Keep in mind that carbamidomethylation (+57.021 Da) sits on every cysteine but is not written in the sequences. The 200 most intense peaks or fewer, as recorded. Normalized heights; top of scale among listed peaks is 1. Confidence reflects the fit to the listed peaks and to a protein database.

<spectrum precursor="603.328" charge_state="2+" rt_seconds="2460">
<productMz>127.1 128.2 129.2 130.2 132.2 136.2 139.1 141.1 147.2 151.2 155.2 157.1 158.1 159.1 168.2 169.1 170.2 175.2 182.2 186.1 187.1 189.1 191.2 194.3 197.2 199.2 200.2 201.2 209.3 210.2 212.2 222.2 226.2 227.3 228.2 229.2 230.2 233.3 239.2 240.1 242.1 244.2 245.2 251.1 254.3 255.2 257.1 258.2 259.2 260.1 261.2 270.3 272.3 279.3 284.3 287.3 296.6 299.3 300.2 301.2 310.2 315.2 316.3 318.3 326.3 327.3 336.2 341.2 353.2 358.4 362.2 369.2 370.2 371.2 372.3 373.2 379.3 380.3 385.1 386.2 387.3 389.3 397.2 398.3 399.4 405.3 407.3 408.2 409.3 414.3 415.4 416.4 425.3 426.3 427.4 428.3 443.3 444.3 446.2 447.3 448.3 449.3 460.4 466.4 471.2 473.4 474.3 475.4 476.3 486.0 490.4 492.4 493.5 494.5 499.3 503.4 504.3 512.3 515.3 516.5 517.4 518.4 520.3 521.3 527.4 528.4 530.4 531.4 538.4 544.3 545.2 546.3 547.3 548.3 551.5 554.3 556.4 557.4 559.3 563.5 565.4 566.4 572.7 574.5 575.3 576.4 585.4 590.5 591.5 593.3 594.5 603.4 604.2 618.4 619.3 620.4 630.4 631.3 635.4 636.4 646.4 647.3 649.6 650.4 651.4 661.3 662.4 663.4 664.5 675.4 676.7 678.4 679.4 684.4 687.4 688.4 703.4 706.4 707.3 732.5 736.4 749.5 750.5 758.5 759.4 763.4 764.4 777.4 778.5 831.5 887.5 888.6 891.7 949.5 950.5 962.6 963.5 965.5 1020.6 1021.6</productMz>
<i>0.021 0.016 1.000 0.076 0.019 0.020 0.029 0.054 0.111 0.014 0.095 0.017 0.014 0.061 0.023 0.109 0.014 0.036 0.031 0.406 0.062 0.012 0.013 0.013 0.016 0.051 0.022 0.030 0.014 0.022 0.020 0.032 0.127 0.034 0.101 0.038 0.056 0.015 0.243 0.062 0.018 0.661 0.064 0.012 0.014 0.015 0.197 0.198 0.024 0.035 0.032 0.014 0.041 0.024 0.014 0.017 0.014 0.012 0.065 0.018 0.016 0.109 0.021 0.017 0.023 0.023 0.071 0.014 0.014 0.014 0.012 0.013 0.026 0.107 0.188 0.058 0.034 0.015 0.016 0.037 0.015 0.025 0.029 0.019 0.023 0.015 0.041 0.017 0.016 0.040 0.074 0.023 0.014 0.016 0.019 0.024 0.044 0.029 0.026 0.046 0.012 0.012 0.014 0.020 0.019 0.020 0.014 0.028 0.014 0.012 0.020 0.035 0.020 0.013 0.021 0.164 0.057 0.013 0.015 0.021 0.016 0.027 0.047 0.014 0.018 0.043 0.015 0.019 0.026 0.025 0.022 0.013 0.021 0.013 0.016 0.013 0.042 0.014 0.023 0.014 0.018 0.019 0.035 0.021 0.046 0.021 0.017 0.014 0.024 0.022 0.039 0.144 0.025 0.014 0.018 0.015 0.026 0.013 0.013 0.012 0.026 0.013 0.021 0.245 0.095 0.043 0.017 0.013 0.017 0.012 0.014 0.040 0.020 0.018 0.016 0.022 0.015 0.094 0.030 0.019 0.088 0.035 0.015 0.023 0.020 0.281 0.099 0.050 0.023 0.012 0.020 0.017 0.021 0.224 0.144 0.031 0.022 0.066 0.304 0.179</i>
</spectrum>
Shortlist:
#1 GKAWLFMGAPK | near certain
PTMs: none
Formula: C58H88N14O12S
Calculated monoisotopic mass: 1204.6427 Da
Cleavages seen: 9 of 10
Residues the ladder does not order: G1-K2
Peaks accounted for: y1 = 147.2, y2 = 244.2, y3 = 315.2, y4 = 372.3, y5 = 503.4, y6 = 650.4, y7 = 763.4, y8 = 949.5, y9 = 1020.6, b2 = 186.1, b3 = 257.1, b4 = 443.3, b5 = 556.4, b9 = 962.6, y1-H2O = 129.2, y2-H2O = 226.2, b2-H2O = 168.2, b2-NH3 = 169.1, b3-H2O = 239.2, b5-H2O = 538.4, a4 = 415.4, imm(W) = 159.1, y4 isotope = 373.2, y5 isotope = 504.3, b5 isotope = 557.4, y6 isotope = 651.4, y7 isotope = 764.4, y8 isotope = 950.5, b9 isotope = 963.5, y9 isotope = 1021.6

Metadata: Digestion: trypsin. Instrument and fragmentation method: Orbitrap Fusion, HCD. Low-resolution MS/MS; allow 0.5 m/z on fragment masses.